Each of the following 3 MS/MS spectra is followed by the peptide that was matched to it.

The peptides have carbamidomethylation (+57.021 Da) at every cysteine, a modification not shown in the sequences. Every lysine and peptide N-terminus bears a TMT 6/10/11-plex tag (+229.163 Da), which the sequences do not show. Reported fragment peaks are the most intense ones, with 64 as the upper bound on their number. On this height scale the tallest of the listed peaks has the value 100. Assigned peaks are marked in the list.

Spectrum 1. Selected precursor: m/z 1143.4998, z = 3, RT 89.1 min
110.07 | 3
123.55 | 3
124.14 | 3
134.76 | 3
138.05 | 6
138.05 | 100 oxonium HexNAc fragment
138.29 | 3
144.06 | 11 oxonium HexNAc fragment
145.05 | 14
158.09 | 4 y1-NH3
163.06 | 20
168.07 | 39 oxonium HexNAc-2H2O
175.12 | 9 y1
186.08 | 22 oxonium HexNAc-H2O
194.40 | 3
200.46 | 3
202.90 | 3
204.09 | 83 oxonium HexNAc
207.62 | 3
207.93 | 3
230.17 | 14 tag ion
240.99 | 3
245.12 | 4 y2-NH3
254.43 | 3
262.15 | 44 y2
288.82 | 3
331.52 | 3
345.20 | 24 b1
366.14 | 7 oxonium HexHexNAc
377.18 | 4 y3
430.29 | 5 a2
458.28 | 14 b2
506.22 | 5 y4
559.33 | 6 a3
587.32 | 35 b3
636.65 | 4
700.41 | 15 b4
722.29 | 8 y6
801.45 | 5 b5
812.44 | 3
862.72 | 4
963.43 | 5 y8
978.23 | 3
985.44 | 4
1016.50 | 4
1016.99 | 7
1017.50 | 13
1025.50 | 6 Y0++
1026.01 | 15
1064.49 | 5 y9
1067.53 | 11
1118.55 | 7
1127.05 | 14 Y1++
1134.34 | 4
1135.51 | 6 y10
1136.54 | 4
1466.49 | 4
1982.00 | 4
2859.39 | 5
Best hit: DLEITN(+1378.48)ATLQSEEDSR
Reliability: 90%

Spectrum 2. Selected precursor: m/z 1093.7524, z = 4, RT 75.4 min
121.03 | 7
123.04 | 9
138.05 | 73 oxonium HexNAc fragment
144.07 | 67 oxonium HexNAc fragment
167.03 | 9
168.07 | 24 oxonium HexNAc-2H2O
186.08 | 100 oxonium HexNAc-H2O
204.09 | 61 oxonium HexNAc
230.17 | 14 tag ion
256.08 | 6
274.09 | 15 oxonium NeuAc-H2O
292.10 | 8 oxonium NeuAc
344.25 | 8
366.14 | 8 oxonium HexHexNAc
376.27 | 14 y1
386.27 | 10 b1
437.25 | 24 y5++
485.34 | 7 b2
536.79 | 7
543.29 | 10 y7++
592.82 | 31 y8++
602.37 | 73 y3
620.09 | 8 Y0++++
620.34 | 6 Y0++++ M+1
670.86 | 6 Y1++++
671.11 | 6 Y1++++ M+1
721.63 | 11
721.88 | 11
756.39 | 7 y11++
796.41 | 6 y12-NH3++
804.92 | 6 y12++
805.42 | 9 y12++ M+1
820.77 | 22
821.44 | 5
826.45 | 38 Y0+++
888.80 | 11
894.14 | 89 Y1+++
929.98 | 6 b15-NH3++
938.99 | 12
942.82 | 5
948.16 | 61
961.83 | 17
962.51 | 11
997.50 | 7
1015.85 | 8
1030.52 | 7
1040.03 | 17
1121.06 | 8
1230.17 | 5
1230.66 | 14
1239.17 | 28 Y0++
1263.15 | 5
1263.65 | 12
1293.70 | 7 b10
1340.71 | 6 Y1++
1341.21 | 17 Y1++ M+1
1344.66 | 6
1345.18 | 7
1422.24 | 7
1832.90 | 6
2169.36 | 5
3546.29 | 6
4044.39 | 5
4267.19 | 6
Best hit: RVPSEAPPTEVPDRDPEK plus O-linked sugar of composition HexNAc2Hex2NeuAc4 (+1894.646 Da), site not determined
Reliability: 90%

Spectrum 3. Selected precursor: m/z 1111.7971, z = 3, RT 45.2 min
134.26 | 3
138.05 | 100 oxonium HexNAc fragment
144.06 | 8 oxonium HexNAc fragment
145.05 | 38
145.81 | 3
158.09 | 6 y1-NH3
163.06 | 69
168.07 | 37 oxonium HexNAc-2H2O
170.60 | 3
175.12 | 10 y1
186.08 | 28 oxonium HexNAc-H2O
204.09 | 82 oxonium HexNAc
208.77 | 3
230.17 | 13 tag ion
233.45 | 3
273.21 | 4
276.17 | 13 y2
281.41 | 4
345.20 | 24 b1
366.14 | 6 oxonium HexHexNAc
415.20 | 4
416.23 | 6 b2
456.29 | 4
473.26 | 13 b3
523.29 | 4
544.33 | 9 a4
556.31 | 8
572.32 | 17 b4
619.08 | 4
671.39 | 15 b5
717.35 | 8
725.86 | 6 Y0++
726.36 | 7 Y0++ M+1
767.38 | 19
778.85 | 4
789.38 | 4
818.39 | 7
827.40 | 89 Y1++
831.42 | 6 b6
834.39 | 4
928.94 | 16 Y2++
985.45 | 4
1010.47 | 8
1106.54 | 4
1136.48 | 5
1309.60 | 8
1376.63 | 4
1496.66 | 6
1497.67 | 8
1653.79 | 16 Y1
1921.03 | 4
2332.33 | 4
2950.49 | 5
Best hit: DAGVVCTNETR carrying about 1882 Da of N-glycan of unsettled composition, taking the precursor as the M+1 isotope peak
Reliability: 90%

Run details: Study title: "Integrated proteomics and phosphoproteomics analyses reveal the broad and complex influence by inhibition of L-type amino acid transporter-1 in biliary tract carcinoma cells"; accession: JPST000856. The biological material was derived from Homo sapiens. Proteins were subjected to digestion with trypsin. Data acquired on Q Exactive.